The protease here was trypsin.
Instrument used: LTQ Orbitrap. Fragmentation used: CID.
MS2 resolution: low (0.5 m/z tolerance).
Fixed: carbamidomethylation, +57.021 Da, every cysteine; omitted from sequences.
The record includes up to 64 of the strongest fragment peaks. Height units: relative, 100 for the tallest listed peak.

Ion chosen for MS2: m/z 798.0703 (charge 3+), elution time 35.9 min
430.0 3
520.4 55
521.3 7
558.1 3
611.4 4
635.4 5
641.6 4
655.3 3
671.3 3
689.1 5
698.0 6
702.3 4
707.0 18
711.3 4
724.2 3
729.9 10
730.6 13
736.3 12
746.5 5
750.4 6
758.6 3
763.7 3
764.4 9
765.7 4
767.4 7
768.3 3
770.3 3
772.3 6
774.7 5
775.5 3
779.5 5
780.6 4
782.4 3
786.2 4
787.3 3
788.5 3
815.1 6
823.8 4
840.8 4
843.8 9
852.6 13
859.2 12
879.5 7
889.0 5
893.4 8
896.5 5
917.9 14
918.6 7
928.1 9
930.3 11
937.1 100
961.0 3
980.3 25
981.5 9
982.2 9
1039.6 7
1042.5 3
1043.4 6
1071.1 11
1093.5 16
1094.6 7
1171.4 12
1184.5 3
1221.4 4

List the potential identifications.
ADQDKMGIALQKLSEEDPTFR [almost certain]

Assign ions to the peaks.
520.4,y4
521.3,y4 13C
558.1,b5
611.4,y10++
635.4,y5
671.3,b6-H2O
689.1,b6
707.0,b13++
736.3,y19+++
750.4,b14++
764.4,y6
767.4,y13++
823.8,y14++
852.6,y15++
859.2,b8
879.5,b16++
893.4,y7
917.9,y16++
928.1,b17-H2O++
930.3,b9
937.1,b17++
980.3,y8
981.5,y8 13C
982.2,y17++
1039.6,y18++
1043.4,b10
1093.5,y9
1094.6,y9 13C
1171.4,b11
1221.4,y10

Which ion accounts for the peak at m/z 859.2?
The identity of the m/z 859.2 peak is b8: the first 8 residues (ADQDKMGI), charge 1+.